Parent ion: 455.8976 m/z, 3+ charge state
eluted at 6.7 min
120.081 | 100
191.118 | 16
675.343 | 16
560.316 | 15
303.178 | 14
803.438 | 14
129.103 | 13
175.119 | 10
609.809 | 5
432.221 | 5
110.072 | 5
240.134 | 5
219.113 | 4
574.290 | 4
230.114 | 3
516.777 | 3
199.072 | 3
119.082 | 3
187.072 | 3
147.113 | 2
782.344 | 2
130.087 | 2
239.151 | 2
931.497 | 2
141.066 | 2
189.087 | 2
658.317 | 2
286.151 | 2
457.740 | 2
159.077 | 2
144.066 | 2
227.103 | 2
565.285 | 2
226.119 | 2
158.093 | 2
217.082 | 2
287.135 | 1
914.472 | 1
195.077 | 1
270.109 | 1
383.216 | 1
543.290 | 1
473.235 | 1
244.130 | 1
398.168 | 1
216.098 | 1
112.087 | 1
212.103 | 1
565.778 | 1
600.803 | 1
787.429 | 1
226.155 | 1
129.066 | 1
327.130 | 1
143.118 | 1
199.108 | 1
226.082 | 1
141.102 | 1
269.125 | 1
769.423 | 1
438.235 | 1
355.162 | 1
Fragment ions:
- 112.087: immonium R-NH3
- 120.081: immonium F
- 158.093: y1-NH3
- 159.077: internal AD-CO
- 175.119: y1
- 187.072: internal AD
- 189.087: internal DT-CO
- 191.118: a2
- 199.072: internal DT-H2O
- 212.103: internal TQ-H2O
- 217.082: internal DT
- 219.113: b2
- 230.114: internal TQ
- 244.130: internal KD
- 286.151: y2-NH3
- 303.178: y2
- 432.221: y3
- 457.740: y7-NH3++
- 473.235: internal DTQK
- 516.777: y8++
- 543.290: y4-NH3
- 560.316: y4
- 565.285: y9-H2O++
- 565.778: y9-NH3++
- 574.290: y9++
- 600.803: y10-H2O++
- 609.809: y10++
- 658.317: y5-NH3
- 675.343: y5
- 803.438: y6
- 914.472: y7-NH3
- 931.497: y7
Rank 1: FADTQKDKEQR
Probability: 99%
Modifications: none
Error: +1.8 ppm
Share of listed intensity explained: 80%
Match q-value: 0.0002
Protein match: CUGBP Elav-like family member 2 (Celf2, Q9Z0H4)
Location: 209-219
Organism: Mus musculus
Measured neutral mass: 1364.671 Da

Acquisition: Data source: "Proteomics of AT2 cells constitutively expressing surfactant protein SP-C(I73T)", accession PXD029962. The sample comes from Mus musculus. Recorded for this sample: strain: C57BL/6J; material: isolated lung alveolar type 2 cells; genotype: Sftpc I73T knock-in (I73T/CreERT). The protein sample was treated with trypsin for digestion. Spectra from Q Exactive HF, fragmentation method HCD.